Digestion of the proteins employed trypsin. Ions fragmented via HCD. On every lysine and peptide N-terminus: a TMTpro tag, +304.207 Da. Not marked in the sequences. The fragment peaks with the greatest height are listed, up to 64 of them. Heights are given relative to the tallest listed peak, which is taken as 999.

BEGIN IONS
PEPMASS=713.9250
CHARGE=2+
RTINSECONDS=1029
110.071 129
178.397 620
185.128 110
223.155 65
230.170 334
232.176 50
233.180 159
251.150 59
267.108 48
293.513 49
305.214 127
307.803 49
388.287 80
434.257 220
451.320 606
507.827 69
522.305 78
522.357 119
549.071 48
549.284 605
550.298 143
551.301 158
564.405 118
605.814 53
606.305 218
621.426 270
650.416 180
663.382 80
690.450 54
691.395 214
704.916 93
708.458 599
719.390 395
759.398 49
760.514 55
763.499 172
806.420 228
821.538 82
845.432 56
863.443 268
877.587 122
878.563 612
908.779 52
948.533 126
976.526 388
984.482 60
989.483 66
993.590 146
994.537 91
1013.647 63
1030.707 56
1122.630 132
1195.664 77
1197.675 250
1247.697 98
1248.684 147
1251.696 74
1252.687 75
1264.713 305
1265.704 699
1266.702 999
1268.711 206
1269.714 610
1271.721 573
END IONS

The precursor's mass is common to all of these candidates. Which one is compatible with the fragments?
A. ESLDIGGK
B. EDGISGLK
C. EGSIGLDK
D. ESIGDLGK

Answer: B

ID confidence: 0.99
What each peak is:
m/z 305.214: tag ion
m/z 434.257: b_1
m/z 451.320: y_1
m/z 549.284: b_2
m/z 564.405: y_2
m/z 606.305: b_3
m/z 621.426: y_3
m/z 690.450: y_4-18
m/z 691.395: a_4
m/z 704.916: p-18^2
m/z 708.458: y_4
m/z 719.390: b_4
m/z 806.420: b_5
m/z 821.538: y_5
m/z 845.432: b_6-18
m/z 863.443: b_6
m/z 878.563: y_6
m/z 948.533: a_7
m/z 976.526: b_7
m/z 993.590: y_7